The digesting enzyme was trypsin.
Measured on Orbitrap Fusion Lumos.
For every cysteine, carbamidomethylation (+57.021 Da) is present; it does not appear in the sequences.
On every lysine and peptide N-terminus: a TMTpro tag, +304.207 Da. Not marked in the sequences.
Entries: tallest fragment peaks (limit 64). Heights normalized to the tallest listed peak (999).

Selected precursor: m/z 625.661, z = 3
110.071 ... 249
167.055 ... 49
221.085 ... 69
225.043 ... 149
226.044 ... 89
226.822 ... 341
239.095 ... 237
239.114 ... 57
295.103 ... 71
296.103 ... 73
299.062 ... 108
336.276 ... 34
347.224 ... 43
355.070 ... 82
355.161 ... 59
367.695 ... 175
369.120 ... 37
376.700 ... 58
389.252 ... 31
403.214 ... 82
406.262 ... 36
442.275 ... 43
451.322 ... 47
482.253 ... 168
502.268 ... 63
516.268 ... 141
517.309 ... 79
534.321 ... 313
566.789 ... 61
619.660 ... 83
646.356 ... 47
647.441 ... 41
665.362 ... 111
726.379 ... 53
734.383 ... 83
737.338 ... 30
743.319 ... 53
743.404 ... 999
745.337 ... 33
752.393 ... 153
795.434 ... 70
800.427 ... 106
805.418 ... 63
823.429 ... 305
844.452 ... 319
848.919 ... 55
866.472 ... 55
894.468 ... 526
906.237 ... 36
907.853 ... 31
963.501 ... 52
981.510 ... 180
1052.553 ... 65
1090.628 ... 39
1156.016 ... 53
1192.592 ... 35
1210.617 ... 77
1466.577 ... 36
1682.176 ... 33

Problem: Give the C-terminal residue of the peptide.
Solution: Residue: arginine (R).

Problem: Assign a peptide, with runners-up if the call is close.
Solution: TQMSAAHTPEQITR (high)

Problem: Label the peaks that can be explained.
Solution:
y(3): 389.25
y(4): 517.31
y(5): 646.36
y(6): 743.40
y(7): 844.45
y(8): 981.51
y(9): 1052.55
y(11): 1210.62
b(1): 406.26
b(2): 534.32
b(3): 665.36
b(4): 752.39
b(5): 823.43
b(6): 894.47
b(7)²⁺: 516.27
b(8)²⁺: 566.79
y(6)-NH3: 726.38
y(8)-H2O: 963.50
y(8)-H2O²⁺: 482.25
b(4)-H2O: 734.38
b(5)-H2O: 805.42
a(5): 795.43
a(6): 866.47
prec-H2O³⁺: 619.66
int HT: 239.11
int PEQ: 355.16
imm(H): 110.07

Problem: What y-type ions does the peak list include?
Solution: y3, y4, y5, y6, y7, y8, y9 and y11.